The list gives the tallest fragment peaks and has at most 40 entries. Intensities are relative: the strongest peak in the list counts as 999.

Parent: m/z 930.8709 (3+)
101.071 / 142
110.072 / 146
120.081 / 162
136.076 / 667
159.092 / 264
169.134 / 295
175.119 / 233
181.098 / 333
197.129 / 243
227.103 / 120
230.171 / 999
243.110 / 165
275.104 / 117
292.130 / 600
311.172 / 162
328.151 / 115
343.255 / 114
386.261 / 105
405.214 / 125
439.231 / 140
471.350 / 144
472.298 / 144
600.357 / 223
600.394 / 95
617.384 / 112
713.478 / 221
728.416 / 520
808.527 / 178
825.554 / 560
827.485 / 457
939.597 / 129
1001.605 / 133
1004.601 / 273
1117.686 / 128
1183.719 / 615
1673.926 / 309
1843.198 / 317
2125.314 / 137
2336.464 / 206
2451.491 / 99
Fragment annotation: 175.119 = y1, 825.554 = y5, 939.597 = y6, 1183.719 = y8, 1673.926 = y12, 292.130 = b2, 405.214 = b3, 1004.601 = b6, 1117.686 = b7, 808.527 = y5-NH3, 275.104 = b2-NH3, 328.151 = PET internal, 600.394 = EIK(+229.16) internal, 713.478 = LEIK(+229.16) internal, 101.071 = Q immonium, 120.081 = F immonium, 136.076 = Y immonium, 230.171 = whole tag
Interpretation: YQLEIK(+229.16)IPETYPFNPPK(+229.16)VR
Chance of being right: 90%
Not ruled out: none close
Formula: C127[13C]8H210N28[15N]2O33 | Precursor error: +0.8 ppm | Explained intensity: 55% | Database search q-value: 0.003 | From protein: Ubiquitin-conjugating enzyme E2 K (UBE2K, P61086) | Species: Homo sapiens | Neutral mass: 2789.591 Da | Residues the ladder does not order: Y1-Q2, E4-K6, P8-Y11, P12-F13, P15-V18

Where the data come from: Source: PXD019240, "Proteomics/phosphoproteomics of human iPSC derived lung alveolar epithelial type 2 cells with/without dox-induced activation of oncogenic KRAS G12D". The biological material was derived from Homo sapiens. Sample conditions: strain: iPSC line with NKX2-1 GFP and SFTPC tdTomato reporters; material: iPSC-derived alveolar epithelial type 2 cells; genotype: doxycycline-inducible KRAS G12D in AAVS1; extract: whole proteome; tmt mix: doxycycline vs vehicle. The proteins were cleaved with trypsin. Instrument for these spectra: Q Exactive HF-X. Peaks come from MaxQuant's processed lists, in which most multiply charged fragments are given as 1+.